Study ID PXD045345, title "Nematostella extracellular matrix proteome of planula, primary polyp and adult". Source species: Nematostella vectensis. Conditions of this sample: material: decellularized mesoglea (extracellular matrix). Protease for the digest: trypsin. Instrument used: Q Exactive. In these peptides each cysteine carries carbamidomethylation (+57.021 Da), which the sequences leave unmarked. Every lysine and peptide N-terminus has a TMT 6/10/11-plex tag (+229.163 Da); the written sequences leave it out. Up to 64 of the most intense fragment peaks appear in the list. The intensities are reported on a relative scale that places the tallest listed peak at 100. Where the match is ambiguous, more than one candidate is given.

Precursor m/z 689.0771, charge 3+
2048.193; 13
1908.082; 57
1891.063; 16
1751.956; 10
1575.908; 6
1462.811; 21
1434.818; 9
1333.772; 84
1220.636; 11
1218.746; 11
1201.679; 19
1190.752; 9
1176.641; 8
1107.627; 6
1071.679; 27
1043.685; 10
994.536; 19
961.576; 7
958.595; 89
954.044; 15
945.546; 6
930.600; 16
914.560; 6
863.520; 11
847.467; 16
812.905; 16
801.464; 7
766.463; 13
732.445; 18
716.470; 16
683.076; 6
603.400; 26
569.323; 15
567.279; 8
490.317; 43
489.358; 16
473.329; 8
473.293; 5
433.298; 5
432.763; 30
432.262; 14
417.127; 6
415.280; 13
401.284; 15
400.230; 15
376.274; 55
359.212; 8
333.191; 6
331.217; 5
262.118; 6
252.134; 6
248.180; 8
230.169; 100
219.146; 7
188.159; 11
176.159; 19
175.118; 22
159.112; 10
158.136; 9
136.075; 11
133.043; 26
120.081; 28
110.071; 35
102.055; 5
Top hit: EKIEIFDELNK
Match probability: 99%
Formula: C86[13C]12H160N17[15N]3O27; Calculated mass: 2064.2075 Da; Share of listed intensity explained: 55%; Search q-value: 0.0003; Protein match: Uncharacterized protein (NEMVEDRAFT_v1g246748, A7SQE6); Organism: Nematostella vectensis; Precursor neutral mass: 2064.209 Da
Peaks accounted for:
  230.169 whole tag
  958.595 b4
  1333.772 b7
  376.274 y1
  490.317 y2
  120.081 immonium F
  1071.679 b5
  603.400 y3
  1462.811 b8
  994.536 y6
  732.445 y4
  930.600 a4
  716.470 b2
  847.467 y5
  415.280 b3^2+
  1218.746 b6
  1043.685 a5
  1190.752 a6
  1434.818 a8
  359.212 b1
  1575.908 b9
  1107.627 y7
  683.076 precursor-H2O^3+
  473.293 y2-NH3
  331.217 a1
  102.055 immonium E